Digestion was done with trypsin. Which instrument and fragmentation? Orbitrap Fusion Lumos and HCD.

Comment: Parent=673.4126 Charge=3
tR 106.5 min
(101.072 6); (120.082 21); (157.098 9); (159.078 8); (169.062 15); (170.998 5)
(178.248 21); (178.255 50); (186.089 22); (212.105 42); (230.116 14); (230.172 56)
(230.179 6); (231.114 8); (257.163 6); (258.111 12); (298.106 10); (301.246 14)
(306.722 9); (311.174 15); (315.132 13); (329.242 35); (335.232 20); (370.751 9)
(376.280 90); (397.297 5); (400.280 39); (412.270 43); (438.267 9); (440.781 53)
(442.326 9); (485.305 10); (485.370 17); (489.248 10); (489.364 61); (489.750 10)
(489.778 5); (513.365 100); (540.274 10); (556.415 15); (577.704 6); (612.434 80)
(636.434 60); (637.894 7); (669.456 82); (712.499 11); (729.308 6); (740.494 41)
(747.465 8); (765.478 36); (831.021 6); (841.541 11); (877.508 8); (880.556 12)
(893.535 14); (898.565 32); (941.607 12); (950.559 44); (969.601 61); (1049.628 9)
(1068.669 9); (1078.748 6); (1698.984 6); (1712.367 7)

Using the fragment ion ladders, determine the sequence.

A precursor at m/z 673.4126 with charge 3+ means a neutral mass of 2017.216 Da.

y-ion ladder, read starting at the C-terminus, from H2O plus a proton (19.018):
y1 376.280: +357.262 = K(+229.16)
y2 489.364: +113.084 = L/I
y3 636.434: +147.070 = F
y4 765.478: +129.044 = E
y5 893.535: +128.057 = Q
y6 950.559: +57.024 = G
y7 1049.628: +99.069 = V
From: last y ion; to: whole peptide (MH+); difference: 968.60 = residues not identified by this step

Here is the b series, read from the N-terminus and starting from a proton (1.007):
b1 329.242: +328.235 = V with the terminal +229.16
b2 400.280: +71.038 = A
b3 513.365: +113.085 = L/I
b4 612.434: +99.069 = V
b5 669.456: +57.022 = G
b6 740.494: +71.038 = A
b7 841.541: +101.047 = T
b8 898.565: +57.024 = G
b9 969.601: +71.036 = A
b10 1068.669: +99.068 = V

Spectrum assigned to (tmt)-VAIVGATGAVGQEFLK(tmt) (calc. 2017.198 Da). The mass differences alone cannot distinguish L from I.

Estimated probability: 99%
Marked peaks:
Imm-Q: 101.072
Imm-F: 120.082
internal VG: 157.098
internal TG: 159.078
internal GQ: 186.089
internal GAT-H2O: 212.105
internal GAT: 230.116
whole tag: 230.172
internal QE: 258.111
a1: 301.246
internal GQE: 315.132
b1: 329.242
y1: 376.280
b2: 400.280
y5-H2O²⁺: 438.267
a3: 485.370
y2: 489.364
b3: 513.365
b4: 612.434
y3: 636.434
b5: 669.456
a6: 712.499
b6: 740.494
y4-H2O: 747.465
y4: 765.478
b7: 841.541
b8-H2O: 880.556
y5: 893.535
b8: 898.565
a9: 941.607
y6: 950.559
b9: 969.601
y7: 1049.628
b10: 1068.669